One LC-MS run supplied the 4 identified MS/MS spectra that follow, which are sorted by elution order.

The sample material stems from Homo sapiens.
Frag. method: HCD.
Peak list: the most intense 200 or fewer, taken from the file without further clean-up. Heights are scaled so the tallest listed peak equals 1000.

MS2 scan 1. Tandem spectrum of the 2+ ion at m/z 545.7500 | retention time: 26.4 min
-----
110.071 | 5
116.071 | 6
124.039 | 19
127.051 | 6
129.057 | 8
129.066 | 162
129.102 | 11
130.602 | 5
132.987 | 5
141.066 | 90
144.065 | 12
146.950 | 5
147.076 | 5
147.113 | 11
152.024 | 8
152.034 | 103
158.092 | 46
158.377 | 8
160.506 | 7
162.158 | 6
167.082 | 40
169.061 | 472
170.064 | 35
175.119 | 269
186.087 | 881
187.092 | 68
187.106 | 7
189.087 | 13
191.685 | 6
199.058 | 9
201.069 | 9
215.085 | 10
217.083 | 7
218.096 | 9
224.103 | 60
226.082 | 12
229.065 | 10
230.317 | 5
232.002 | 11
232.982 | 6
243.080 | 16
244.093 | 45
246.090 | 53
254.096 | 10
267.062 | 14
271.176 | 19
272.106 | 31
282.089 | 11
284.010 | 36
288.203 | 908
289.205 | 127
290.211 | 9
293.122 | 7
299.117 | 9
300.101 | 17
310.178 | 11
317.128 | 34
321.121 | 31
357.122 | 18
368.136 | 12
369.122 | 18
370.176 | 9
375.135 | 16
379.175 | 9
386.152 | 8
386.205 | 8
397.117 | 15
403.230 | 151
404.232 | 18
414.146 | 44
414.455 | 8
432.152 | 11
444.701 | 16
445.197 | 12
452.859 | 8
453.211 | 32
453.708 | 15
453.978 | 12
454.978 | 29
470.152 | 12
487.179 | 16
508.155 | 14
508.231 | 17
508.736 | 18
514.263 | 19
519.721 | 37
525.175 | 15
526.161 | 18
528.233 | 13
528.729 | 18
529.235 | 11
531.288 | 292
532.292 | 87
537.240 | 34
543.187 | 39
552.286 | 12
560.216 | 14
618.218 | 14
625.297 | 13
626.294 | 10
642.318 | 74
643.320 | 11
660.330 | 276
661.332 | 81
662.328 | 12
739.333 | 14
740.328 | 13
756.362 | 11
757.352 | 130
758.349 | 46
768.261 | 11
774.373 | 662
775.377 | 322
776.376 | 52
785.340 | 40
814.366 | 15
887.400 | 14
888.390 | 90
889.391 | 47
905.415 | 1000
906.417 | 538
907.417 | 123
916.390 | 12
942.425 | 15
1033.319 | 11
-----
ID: GQMNEQDIR
How sure: near certain, 99%
Could also be: none close
Monoisotopic mass: 1089.4873 Da
Order not fixed by the main ion series: G1-Q2
What each peak is: 158.09 = a2 | 169.06 = b2-NH3 | 170.06 = b2-NH3 iso1 | 175.12 = y1 | 186.09 = b2 | 187.09 = b2 iso1 | 218.10 = MN-CO internal | 226.08 = NE-H2O internal | 244.09 = NE internal | 246.09 = MN internal | 271.18 = y2-NH3 | 288.20 = y2 | 289.21 = y2 iso1 | 290.21 = y2 iso2 | 299.12 = b3-H2O | 300.10 = b3-NH3 | 317.13 = b3 | 357.12 = MNE-H2O internal | 375.14 = MNE internal | 379.18 = y6-NH3++ | 386.21 = y3-NH3 | 403.23 = y3 | 404.23 = y3 iso1 | 414.15 = b4-NH3 | 444.70 = y7-NH3++ | 453.21 = y7++ | 453.71 = y7++ iso1 | 487.18 = NEQD internal | 508.23 = y8-H2O++ | 508.74 = y8-H2O++ iso1 | 514.26 = y4-NH3 | 531.29 = y4 | 532.29 = y4 iso1 | 537.24 = precursor-NH3++ | 543.19 = b5-NH3 | 560.22 = b5 | 642.32 = y5-H2O | 643.32 = y5-H2O iso1 | 660.33 = y5 | 661.33 = y5 iso1 | 756.36 = y6-H2O | 757.35 = y6-NH3 | 758.35 = y6-NH3 iso1 | 774.37 = y6 | 775.38 = y6 iso1 | 776.38 = y6 iso2 | 887.40 = y7-H2O | 888.39 = y7-NH3 | 889.39 = y7-NH3 iso1 | 905.42 = y7 | 906.42 = y7 iso1 | 907.42 = y7 iso2 | 916.39 = b8

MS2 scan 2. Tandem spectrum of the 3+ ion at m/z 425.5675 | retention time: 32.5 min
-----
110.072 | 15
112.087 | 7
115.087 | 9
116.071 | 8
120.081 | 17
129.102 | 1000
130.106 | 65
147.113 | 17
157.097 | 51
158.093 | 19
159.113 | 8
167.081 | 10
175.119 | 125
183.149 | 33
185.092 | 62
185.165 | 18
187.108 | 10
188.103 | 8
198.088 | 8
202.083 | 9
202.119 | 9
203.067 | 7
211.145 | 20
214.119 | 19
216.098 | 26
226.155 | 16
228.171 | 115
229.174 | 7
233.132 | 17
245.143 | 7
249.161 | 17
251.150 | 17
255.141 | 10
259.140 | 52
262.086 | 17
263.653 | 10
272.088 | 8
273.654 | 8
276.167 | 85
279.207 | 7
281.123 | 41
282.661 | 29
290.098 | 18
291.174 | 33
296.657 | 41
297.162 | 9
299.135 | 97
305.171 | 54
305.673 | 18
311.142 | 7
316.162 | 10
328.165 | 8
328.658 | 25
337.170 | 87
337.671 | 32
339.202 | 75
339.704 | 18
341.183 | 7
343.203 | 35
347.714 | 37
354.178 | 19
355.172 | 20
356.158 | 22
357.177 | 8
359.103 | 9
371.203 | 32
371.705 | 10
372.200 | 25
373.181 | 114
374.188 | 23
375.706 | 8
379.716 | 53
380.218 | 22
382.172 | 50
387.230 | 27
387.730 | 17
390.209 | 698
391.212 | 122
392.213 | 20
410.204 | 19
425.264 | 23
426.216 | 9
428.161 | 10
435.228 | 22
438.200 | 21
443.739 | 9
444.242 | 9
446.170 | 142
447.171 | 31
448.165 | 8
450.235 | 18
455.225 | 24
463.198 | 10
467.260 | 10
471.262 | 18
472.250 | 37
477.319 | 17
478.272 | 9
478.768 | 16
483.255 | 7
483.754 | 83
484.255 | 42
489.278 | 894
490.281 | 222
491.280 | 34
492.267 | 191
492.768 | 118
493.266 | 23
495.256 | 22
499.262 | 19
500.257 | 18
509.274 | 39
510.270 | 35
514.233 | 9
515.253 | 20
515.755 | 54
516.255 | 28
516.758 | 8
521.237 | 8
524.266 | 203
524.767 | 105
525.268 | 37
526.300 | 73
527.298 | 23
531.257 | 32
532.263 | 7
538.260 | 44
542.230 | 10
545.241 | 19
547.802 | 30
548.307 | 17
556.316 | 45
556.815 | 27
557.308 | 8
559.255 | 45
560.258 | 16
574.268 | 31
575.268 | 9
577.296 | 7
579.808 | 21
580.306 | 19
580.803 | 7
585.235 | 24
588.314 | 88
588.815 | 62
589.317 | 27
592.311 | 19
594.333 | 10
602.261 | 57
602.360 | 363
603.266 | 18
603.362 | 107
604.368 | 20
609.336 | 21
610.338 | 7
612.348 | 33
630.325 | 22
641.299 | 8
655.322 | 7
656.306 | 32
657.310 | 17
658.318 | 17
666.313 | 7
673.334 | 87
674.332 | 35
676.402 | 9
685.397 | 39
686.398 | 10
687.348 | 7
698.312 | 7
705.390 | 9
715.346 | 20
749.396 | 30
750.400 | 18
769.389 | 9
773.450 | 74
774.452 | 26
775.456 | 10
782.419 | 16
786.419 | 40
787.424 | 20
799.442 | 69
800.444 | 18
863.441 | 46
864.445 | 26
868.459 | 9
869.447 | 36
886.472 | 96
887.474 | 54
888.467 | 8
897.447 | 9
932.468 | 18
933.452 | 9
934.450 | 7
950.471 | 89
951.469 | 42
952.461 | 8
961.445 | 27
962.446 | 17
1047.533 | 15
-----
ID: VKPSNM[Oxidation]LVNTR
How sure: near certain, 99%
Could also be: none close
Monoisotopic mass: 1273.6813 Da
Order not fixed by the main ion series: none
What each peak is: 112.09 = imm R-NH3 | 157.10 = PS-CO internal | 158.09 = y1-NH3 | 167.08 = PS-H2O internal | 175.12 = y1 | 185.09 = PS internal | 188.10 = NT-CO internal | 198.09 = NT-H2O internal | 202.08 = SN internal | 211.15 = b2-NH3 | 214.12 = VN internal | 216.10 = NT internal | 226.16 = KP internal | 228.17 = b2 | 229.17 = b2 iso1 | 245.14 = y4++ | 255.14 = b5-NH3++ | 259.14 = y2-NH3 | 262.09 = NM[Oxidation] internal | 263.65 = b5++ | 276.17 = y2 | 281.12 = PSN-H2O internal | 299.14 = PSN internal | 328.17 = b6-H2O++ | 328.66 = b6-NH3++ | 337.17 = b6++ | 337.67 = b6++ iso1 | 372.20 = y3-H2O | 373.18 = y3-NH3 | 374.19 = y3-NH3 iso1 | 390.21 = y3 | 391.21 = y3 iso1 | 392.21 = y3 iso2 | 446.17 = PSNM[Oxidation] internal | 447.17 = PSNM[Oxidation] internal iso1 | 471.26 = y4-H2O | 472.25 = y4-NH3 | 489.28 = y4 | 490.28 = y4 iso1 | 491.28 = y4 iso2 | 492.27 = y9-CH4SO++ | 492.77 = y9-CH4SO++ iso1 | 493.27 = y9-CH4SO++ iso2 | 509.27 = b5-NH3 | 515.76 = y9-NH3++ | 516.26 = y9-NH3++ iso1 | 516.76 = y9-NH3++ iso2 | 524.27 = y9++ | 524.77 = y9++ iso1 | 525.27 = y9++ iso2 | 526.30 = b5 | 556.32 = y10-CH4SO++ | 556.82 = y10-CH4SO++ iso1 | 559.26 = PSNM[Oxidation]L internal | 560.26 = PSNM[Oxidation]L internal iso1 | 588.31 = y10++ | 588.82 = y10++ iso1 | 589.32 = y10++ iso2 | 602.36 = y5 | 603.36 = y5 iso1 | 604.37 = y5 iso2 | 609.34 = b6-CH4SO | 610.34 = b6-CH4SO iso1 | 655.32 = b6-H2O | 656.31 = b6-NH3 | 657.31 = b6-NH3 iso1 | 658.32 = PSNM[Oxidation]LV internal | 673.33 = b6 | 674.33 = b6 iso1 | 685.40 = y6-CH4SO | 686.40 = y6-CH4SO iso1 | 749.40 = y6 | 750.40 = y6 iso1 | 769.39 = b7-NH3 | 786.42 = b7 | 787.42 = b7 iso1 | 799.44 = y7-CH4SO | 800.44 = y7-CH4SO iso1 | 863.44 = y7 | 864.45 = y7 iso1 | 868.46 = b8-NH3 | 886.47 = y8-CH4SO | 887.47 = y8-CH4SO iso1 | 932.47 = y8-H2O | 933.45 = y8-NH3 | 934.45 = y8-NH3 iso1 | 950.47 = y8 | 951.47 = y8 iso1 | 1047.53 = y9

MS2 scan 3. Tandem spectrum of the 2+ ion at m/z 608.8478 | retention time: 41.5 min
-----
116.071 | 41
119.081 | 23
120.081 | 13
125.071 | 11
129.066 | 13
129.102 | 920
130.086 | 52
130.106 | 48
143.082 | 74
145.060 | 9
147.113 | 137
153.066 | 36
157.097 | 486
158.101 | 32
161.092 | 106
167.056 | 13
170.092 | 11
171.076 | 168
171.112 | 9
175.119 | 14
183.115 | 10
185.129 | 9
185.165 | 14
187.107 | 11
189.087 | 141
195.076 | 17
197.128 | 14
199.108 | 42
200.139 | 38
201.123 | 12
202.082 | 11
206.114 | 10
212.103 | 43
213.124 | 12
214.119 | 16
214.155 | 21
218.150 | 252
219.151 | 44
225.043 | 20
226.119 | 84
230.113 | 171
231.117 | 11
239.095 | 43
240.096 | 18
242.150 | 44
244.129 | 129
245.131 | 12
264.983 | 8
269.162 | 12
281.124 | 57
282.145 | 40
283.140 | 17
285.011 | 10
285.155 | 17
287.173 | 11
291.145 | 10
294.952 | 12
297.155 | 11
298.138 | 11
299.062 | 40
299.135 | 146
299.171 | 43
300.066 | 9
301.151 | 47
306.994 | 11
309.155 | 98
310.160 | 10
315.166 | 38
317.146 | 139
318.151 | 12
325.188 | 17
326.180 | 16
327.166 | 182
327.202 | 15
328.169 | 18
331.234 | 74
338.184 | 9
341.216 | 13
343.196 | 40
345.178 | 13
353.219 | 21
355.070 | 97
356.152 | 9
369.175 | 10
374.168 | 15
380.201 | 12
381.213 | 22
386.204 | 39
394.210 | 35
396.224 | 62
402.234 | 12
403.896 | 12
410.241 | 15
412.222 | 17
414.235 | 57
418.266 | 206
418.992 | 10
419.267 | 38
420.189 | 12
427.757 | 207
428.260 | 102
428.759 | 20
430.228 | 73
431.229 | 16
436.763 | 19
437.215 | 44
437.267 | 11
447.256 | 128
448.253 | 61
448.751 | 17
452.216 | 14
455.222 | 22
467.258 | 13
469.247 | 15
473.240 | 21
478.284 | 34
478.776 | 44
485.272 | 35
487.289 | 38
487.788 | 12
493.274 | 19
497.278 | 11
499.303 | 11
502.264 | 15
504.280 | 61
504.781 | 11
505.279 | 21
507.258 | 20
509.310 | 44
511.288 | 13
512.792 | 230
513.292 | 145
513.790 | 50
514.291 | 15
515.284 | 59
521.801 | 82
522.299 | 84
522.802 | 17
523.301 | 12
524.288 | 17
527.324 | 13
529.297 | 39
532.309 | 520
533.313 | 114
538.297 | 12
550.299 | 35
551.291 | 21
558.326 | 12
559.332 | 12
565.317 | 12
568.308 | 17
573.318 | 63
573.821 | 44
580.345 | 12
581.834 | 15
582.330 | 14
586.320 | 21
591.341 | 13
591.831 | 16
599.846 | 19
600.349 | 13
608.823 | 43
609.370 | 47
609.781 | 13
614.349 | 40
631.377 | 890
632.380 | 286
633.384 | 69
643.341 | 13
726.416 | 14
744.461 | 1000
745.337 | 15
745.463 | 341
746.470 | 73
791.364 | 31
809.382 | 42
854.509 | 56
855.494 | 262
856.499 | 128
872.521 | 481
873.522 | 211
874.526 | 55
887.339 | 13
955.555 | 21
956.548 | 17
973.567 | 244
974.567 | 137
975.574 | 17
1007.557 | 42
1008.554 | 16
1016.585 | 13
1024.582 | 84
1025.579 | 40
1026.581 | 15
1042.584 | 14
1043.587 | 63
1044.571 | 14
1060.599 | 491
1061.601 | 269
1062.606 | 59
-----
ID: GVSTQLVNSIAK
How sure: near certain, 99%
Could also be: none close
Monoisotopic mass: 1215.6823 Da
Order not fixed by the main ion series: G1-V2
What each peak is: 129.10 = a2 | 130.09 = y1-NH3 | 130.11 = a2 iso1 | 147.11 = y1 | 157.10 = b2 | 158.10 = b2 iso1 | 161.09 = ST-CO internal | 171.08 = ST-H2O internal | 185.13 = IA internal | 187.11 = VS internal | 189.09 = ST internal | 200.14 = y2-H2O | 201.12 = y2-NH3 | 202.08 = NS internal | 212.10 = TQ-H2O internal | 214.12 = VN internal | 214.16 = QL-CO internal | 218.15 = y2 | 219.15 = y2 iso1 | 226.12 = b3-H2O | 230.11 = TQ internal | 231.12 = TQ internal iso1 | 242.15 = QL internal | 244.13 = b3 | 245.13 = b3 iso1 | 283.14 = VNS-H2O internal | 297.16 = NSI-H2O internal | 299.14 = STQ-H2O internal | 301.15 = VNS internal | 315.17 = NSI internal | 317.15 = STQ internal | 318.15 = STQ internal iso1 | 325.19 = TQL-H2O internal | 327.17 = b4-H2O | 327.20 = LVN internal | 328.17 = b4-H2O iso1 | 331.23 = y3 | 341.22 = QLV internal | 343.20 = TQL internal | 345.18 = b4 | 386.20 = NSIA internal | 414.24 = LVNS internal | 418.27 = y4 | 419.27 = y4 iso1 | 427.76 = y8-H2O++ | 428.26 = y8-H2O++ iso1 | 428.76 = y8-H2O++ iso2 | 430.23 = STQL internal | 431.23 = STQL internal iso1 | 436.76 = y8++ | 437.27 = y8++ iso1 | 455.22 = b5-H2O | 473.24 = b5 | 478.28 = y9-H2O++ | 478.78 = y9-NH3++ | 487.29 = y9++ | 487.79 = y9++ iso1 | 515.28 = y5-NH3 | 521.80 = y10-H2O++ | 522.30 = y10-H2O++ iso1 | 522.80 = y10-H2O++ iso2 | 523.30 = y10-H2O++ iso3 | 532.31 = y5 | 533.31 = y5 iso1 | 558.33 = a6 | 568.31 = b6-H2O | 586.32 = b6 | 599.85 = precursor-H2O++ | 600.35 = precursor-H2O++ iso1 | 614.35 = y6-NH3 | 631.38 = y6 | 632.38 = y6 iso1 | 633.38 = y6 iso2 | 744.46 = y7 | 745.46 = y7 iso1 | 746.47 = y7 iso2 | 854.51 = y8-H2O | 855.49 = y8-NH3 | 856.50 = y8-NH3 iso1 | 872.52 = y8 | 873.52 = y8 iso1 | 874.53 = y8 iso2 | 955.56 = y9-H2O | 973.57 = y9 | 974.57 = y9 iso1 | 975.57 = y9 iso2 | 1042.58 = y10-H2O | 1060.60 = y10 | 1061.60 = y10 iso1 | 1062.61 = y10 iso2

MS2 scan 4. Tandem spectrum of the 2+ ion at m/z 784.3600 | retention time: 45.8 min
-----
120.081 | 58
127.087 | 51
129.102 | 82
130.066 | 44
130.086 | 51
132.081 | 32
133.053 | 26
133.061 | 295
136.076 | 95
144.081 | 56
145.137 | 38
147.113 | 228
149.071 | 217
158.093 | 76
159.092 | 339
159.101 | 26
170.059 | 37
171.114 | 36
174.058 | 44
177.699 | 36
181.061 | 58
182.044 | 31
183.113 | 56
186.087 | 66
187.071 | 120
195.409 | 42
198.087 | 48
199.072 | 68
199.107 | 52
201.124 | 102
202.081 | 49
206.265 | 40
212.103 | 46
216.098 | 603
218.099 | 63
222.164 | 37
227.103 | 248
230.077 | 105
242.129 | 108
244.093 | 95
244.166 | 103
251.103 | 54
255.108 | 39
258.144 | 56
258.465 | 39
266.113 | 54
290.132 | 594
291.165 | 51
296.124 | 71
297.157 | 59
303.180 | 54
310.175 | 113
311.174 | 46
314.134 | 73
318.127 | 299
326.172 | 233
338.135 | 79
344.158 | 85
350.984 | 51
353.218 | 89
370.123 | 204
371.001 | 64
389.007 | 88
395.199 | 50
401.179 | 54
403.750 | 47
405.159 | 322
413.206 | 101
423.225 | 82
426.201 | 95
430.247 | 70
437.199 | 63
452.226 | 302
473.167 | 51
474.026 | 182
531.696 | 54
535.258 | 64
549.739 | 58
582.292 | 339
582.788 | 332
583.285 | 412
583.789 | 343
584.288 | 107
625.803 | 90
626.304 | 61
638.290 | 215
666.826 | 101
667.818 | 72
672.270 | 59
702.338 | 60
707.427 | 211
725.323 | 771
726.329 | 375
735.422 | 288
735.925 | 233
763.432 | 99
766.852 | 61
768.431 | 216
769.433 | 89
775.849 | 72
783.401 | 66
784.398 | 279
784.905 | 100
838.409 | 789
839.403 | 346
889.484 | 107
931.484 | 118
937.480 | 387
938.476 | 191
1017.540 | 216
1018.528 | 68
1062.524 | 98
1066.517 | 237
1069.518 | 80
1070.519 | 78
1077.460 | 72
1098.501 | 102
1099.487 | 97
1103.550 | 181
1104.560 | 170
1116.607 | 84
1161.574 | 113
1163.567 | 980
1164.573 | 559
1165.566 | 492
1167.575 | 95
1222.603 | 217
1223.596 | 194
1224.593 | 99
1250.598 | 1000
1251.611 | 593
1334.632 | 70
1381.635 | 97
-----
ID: WMSPEVISGEGYGR
How sure: near certain, 99%
Could also be: none close
Monoisotopic mass: 1566.7137 Da
Order not fixed by the main ion series: G9-E10, Y12-R14
What each peak is: 136.08 = imm Y | 158.09 = y1-NH3 | 159.09 = imm W | 183.11 = IS-H2O internal | 187.07 = GE internal | 199.11 = PE-CO internal | 201.12 = IS internal | 227.10 = PE internal | 244.09 = GEG internal | 258.14 = ISG internal | 290.13 = a2 | 296.12 = SPE-H2O internal | 314.13 = SPE internal | 318.13 = b2 | 326.17 = PEV internal | 395.20 = y3 | 405.16 = b3 | 413.21 = SPEV internal | 452.23 = y4 | 582.29 = y11++ | 625.80 = y12++ | 626.30 = y12++ iso1 | 638.29 = y6 | 725.32 = y7 | 726.33 = y7 iso1 | 775.85 = precursor-NH3++ | 838.41 = y8 | 937.48 = y9 | 938.48 = y9 iso1 | 1066.52 = y10 | 1098.50 = b10-H2O | 1163.57 = y11 | 1164.57 = y11 iso1 | 1165.57 = y11 iso2 | 1250.60 = y12 | 1251.61 = y12 iso1 | 1381.64 = y13